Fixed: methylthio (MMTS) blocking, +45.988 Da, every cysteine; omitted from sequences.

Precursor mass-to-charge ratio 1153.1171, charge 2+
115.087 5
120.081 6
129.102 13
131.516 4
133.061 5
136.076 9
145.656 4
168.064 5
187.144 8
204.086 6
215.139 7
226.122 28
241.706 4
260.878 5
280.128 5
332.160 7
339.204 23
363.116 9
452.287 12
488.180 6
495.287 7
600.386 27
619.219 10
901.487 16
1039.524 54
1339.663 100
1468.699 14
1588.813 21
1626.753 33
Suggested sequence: VKPQLLSAEPPEDWDTRPVK
Confidence: 90%
PTMs: none | Calculated monoisotopic mass: 2304.2114 Da | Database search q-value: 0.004 | Taxon: Gallus gallus | Measured neutral mass: 2304.220 Da | Residues whose order the peaks leave open: V1-K2, P3-L6, S7-A8, P10-D13, W14-D15, T16-K20
Peaks accounted for:
115.087 5 unknown
120.081 6 unknown
129.102 13 y1-H2O
131.516 4 unknown
133.061 5 unknown
136.076 9 unknown
145.656 4 unknown
168.064 5 unknown
187.144 8 unknown
204.086 6 unknown
215.139 7 unknown
226.122 28 unknown
241.706 4 unknown
260.878 5 unknown
280.128 5 unknown
332.160 7 unknown
339.204 23 internal PQL
363.116 9 unknown
452.287 12 internal PQLL
488.180 6 unknown
495.287 7 unknown
600.386 27 y5
619.219 10 unknown
901.487 16 y7
1039.524 54 y18 2+
1339.663 100 y11
1468.699 14 y12
1588.813 21 unknown
1626.753 33 y14

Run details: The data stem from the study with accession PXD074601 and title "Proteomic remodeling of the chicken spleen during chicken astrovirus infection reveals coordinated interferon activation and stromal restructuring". Organism(s): Gallus gallus. The sample: strain: specific-pathogen-free White Leghorn; material: spleen; time: 4 days post-infection. enzyme=trypsin. These spectra were measured on Q Exactive.